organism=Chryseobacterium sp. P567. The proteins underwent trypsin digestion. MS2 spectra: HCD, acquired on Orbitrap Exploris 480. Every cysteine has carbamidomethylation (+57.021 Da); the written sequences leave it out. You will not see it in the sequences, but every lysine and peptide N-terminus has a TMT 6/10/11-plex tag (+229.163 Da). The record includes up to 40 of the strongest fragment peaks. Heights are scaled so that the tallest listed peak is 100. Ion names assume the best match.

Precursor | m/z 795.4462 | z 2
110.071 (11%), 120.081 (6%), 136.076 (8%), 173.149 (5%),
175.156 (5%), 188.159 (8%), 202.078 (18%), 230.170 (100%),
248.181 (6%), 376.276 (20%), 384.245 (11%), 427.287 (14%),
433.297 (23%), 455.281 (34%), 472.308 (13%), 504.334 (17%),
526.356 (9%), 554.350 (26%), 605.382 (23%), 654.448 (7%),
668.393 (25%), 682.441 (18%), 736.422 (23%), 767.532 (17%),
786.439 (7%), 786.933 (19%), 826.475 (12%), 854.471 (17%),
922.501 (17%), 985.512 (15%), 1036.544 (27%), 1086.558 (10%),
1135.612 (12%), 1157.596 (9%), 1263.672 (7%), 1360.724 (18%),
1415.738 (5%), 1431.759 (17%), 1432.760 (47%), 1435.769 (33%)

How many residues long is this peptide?
It has 11 residues.

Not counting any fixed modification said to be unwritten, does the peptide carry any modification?
No, none to report.

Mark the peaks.
y1 +K = 376.28, y2 +G = 433.30, y3 +A = 504.33, y4 +T = 605.38, y5 +M = 736.42, y6 +W = 922.50, y7 +N = 1036.54, y8 +V = 1135.61, y10 +GA = 1263.67, b2 +PG = 384.25, b3 +A = 455.28, b4 +V = 554.35, b5 +N = 668.39, b6 +W = 854.47, b7 +M = 985.51, b8 +T = 1086.56, b9 +A = 1157.60, a3 = 427.29, a4 = 526.36, a6 = 826.48, precursor-H2O++ = 786.44, precursor-NH3++ = 786.93, cleaved tag = 230.17

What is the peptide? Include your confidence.
PGAVNWMTAGK
How sure: 99%
Runners-up: none close

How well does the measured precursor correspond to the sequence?
The expected m/z is 795.4473, making the error -1.4 ppm.

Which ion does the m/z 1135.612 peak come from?
m/z 1135.612, ion y8, the last 8 residues (VNWMTAGK), charge 1+.

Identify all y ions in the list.
y1, y2, y3, y4, y5, y6, y7, y8 and y10.